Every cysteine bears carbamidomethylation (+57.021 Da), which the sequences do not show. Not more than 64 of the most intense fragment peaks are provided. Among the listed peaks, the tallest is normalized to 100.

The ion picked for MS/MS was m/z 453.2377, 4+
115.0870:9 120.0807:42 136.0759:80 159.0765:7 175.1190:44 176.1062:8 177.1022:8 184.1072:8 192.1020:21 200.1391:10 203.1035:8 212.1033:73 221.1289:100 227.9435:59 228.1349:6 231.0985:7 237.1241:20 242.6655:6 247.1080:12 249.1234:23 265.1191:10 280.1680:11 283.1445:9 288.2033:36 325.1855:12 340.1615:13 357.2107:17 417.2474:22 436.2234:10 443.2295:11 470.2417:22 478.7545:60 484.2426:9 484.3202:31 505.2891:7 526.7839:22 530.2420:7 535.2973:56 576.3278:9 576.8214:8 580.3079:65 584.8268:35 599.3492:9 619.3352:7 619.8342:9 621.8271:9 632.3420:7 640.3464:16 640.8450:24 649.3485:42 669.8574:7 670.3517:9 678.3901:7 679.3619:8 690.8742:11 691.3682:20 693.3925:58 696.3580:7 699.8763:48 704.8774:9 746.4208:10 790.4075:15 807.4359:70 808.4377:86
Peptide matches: {"TFYTEVLNEPERRR": 0.99}
PTMs: none | Chemical formula: C79H124N24O25 | Theoretical neutral mass: 1808.9169 Da | Precursor error: +2.6 ppm | Explained intensity: 48% | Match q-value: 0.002 | Neutral mass: 1808.922 Da | Order not shown by the fragments: T1-F2, N8-E9, P10-R13
Marked peaks:
115.0870 9 ?
120.0807 42 immonium F
136.0759 80 immonium Y
159.0765 7 ?
175.1190 44 y1
176.1062 8 ?
177.1022 8 ?
184.1072 8 ?
192.1020 21 ?
200.1391 10 internal-LN-CO
203.1035 8 internal-TE-CO
212.1033 73 ?
221.1289 100 a2
227.9435 59 ?
228.1349 6 internal-LN
231.0985 7 internal-TE
237.1241 20 internal-YT-CO
242.6655 6 ?
247.1080 12 internal-YT-H2O
249.1234 23 b2
265.1191 10 internal-YT
280.1680 11 ?
283.1445 9 ?
288.2033 36 ?
325.1855 12 ?
340.1615 13 ?
357.2107 17 y5++
417.2474 22 ?
436.2234 10 ?
443.2295 11 ?
470.2417 22 y7-NH3++
478.7545 60 y7++
484.2426 9 ?
484.3202 31 ?
505.2891 7 ?
526.7839 22 y8-NH3++
530.2420 7 ?
535.2973 56 y8++
576.3278 9 ?
576.8214 8 ?
580.3079 65 ?
584.8268 35 y9++
599.3492 9 ?
619.3352 7 ?
619.8342 9 ?
621.8271 9 ?
632.3420 7 ?
640.3464 16 y10-H2O++
640.8450 24 y10-NH3++
649.3485 42 y10++
669.8574 7 ?
670.3517 9 ?
678.3901 7 ?
679.3619 8 ?
690.8742 11 y11-H2O++
691.3682 20 y11-NH3++
693.3925 58 ?
696.3580 7 ?
699.8763 48 y11++
704.8774 9 ?
746.4208 10 ?
790.4075 15 ?
807.4359 70 ?
808.4377 86 ?

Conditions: The study's record names Mus musculus and Heterocephalus glaber. The sample: extract: in-gel tryptic digest. The digest was prepared with trypsin. Instrument and fragmentation method: Orbitrap Exploris 480, HCD.